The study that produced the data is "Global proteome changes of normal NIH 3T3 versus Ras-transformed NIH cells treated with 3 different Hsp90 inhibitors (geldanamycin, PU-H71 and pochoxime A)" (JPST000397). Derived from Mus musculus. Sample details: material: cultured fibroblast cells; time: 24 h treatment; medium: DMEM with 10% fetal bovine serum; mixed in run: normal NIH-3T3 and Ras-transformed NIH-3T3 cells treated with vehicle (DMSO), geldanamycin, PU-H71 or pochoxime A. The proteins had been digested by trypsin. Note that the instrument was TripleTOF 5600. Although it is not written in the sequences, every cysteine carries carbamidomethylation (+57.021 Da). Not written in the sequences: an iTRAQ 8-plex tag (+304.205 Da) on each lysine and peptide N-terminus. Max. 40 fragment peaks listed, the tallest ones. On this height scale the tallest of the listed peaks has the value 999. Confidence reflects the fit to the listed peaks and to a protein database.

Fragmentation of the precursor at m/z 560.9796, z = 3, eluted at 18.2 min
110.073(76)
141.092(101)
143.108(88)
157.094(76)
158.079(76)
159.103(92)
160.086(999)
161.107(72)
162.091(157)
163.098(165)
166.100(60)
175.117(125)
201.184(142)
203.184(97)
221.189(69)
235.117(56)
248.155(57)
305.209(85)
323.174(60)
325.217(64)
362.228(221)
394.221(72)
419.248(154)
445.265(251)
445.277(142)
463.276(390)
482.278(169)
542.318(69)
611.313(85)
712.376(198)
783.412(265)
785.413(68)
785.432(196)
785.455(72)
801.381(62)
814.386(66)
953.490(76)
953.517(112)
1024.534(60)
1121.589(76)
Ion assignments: 110.073 -> immonium H | 175.117 -> y1 | 305.209 -> intact tag | 362.228 -> b1 | 394.221 -> y3-NH3 | 445.277 -> b2-H2O | 463.276 -> b2 | 482.278 -> y4 | 542.318 -> b3-H2O | 611.313 -> y5 | 712.376 -> y6 | 783.412 -> y7 | 785.455 -> b6 | 953.517 -> y9 | 1024.534 -> y10 | 1121.589 -> y11
Rank 1: GTPPAGLATEAHVR [very strong]
Calculated monoisotopic mass: 1679.9262 Da
Error: -5.5 ppm
Matched intensity: 40%
Bond coverage: 11 of 13
Source protein: Endonuclease domain-containing 1 protein (Endod1, Q8C522)
Precursor neutral mass: 1679.917 Da